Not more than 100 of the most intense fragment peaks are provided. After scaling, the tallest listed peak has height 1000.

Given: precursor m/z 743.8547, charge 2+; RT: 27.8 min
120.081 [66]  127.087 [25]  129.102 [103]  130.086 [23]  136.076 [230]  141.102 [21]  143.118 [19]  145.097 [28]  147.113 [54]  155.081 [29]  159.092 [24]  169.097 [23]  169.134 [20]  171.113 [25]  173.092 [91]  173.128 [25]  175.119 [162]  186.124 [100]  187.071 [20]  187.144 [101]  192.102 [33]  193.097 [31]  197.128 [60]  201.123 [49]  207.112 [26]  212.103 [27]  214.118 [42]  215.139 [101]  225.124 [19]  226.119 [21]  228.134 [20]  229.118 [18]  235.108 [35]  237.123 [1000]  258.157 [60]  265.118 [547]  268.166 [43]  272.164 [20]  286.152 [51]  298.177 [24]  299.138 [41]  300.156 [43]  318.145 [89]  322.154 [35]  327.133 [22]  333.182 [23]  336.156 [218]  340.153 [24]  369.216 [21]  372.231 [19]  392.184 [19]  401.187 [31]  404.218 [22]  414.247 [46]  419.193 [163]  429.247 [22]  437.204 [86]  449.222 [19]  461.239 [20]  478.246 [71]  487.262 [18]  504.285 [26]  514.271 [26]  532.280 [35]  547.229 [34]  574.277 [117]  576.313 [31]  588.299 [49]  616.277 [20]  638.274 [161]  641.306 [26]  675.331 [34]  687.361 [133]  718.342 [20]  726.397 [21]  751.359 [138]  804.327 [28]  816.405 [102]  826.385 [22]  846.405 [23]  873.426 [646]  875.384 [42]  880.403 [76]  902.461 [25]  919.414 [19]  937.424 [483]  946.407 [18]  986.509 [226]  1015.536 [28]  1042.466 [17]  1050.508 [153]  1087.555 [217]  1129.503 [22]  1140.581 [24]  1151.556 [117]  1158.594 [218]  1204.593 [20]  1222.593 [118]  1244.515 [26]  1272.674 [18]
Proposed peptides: {"TYATLGEIC(+57.02)GVM(+15.99)R": "99%"}
Calculated monoisotopic mass: 1485.6956 Da
Error: -0.5 ppm
Bond coverage: 10 of 12
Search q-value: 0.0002
Marked peaks: y1 175.119; y2 322.154; y4 478.246; y5 638.274; y6 751.359; y7 880.403; y8 937.424; y9 1050.508; y10 1151.556; y11 1222.593; b2 265.118; b3 336.156; b4 437.204; y2-CH4SO 258.157; y4-CH4SO 414.247; y5-CH4SO 574.277; y6-CH4SO 687.361; y7-CH4SO 816.405; y8-CH4SO 873.426; y8-H2O 919.414; y9-CH4SO 986.509; y10-CH4SO 1087.555; y11-CH4SO 1158.594; y11-H2O 1204.593; b3-H2O 318.145; b4-H2O 419.193; b5-H2O 532.280; b7-H2O 718.342; a2 237.123; internal-LG-CO 143.118; internal-AT-CO 145.097; internal-AT-H2O 155.081; internal-LG 171.113; internal-AT 173.092; internal-GE 187.071; internal-TL-CO 187.144; internal-TL-H2O 197.128; internal-YA-CO 207.112; internal-TL 215.139; internal-YA 235.108; internal-LGE 300.156; imm(Y) 136.076

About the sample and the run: The enzyme used for digestion was trypsin. Acquisition: HCD on Q Exactive HF.